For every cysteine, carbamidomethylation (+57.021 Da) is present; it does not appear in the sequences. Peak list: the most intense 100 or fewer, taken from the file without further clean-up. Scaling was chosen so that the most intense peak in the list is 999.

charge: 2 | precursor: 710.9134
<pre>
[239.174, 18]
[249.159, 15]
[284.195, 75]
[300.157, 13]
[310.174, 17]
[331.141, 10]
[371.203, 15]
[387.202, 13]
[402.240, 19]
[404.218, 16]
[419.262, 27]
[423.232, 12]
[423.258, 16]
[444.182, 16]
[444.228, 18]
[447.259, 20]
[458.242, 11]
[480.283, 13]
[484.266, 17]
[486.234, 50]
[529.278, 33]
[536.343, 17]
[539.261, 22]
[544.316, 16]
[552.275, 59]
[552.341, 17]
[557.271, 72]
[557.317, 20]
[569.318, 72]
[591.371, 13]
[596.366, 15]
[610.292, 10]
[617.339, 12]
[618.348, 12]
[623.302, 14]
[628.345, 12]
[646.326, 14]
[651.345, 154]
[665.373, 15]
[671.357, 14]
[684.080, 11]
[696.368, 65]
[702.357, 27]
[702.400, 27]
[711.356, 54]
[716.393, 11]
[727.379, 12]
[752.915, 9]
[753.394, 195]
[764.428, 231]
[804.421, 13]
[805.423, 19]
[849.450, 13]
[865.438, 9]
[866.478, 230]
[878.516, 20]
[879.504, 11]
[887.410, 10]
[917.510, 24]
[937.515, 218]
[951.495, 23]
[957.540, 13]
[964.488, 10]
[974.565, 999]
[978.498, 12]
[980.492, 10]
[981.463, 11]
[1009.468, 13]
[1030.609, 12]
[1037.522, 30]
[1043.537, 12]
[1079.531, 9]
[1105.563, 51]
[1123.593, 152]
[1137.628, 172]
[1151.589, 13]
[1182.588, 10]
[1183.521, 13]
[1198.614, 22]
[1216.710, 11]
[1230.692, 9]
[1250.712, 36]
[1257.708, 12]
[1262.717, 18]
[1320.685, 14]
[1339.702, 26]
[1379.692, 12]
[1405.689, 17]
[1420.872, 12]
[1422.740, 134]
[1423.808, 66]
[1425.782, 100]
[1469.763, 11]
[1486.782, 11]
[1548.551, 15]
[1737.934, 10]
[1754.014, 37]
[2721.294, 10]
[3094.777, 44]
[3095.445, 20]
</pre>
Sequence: AVIYPILVEFTR (very strong, 99%)
PTMs: none
Chemical formula: C69H109N15O17
Calculated mass: 1419.8126 Da
Precursor mass error: -0.2 ppm
Cleavages seen: 8 of 11
Taxon: Mus musculus
Measured neutral mass: 1419.812 Da
Peptide ends: one end was not made by the enzyme
Residues the ladder does not order: A1-V2, F10-R12
Annotated peaks: 423.232 y3, 552.275 y4, 651.345 y5, 764.428 y6, 974.565 y8, 1137.628 y9, 569.318 y9++, 1250.712 y10, 284.195 b3, 447.259 b4, 544.316 b5, 957.540 y8-NH3, 419.262 a4, 702.400 prec-NH3++, 552.341 int(PILVE)

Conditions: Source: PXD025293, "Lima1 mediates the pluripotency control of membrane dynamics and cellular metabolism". The sample material stems from Mus musculus. Sample details: treatment: proximity-dependent biotinylation of Lima1 interactors; extract: anti-biotin antibody enrichment of biotinylated peptides. The peptides result from digestion with trypsin. The instrument was timsTOF Pro. Fragment peaks have been charge-reduced to 1+ wherever their charge could be determined.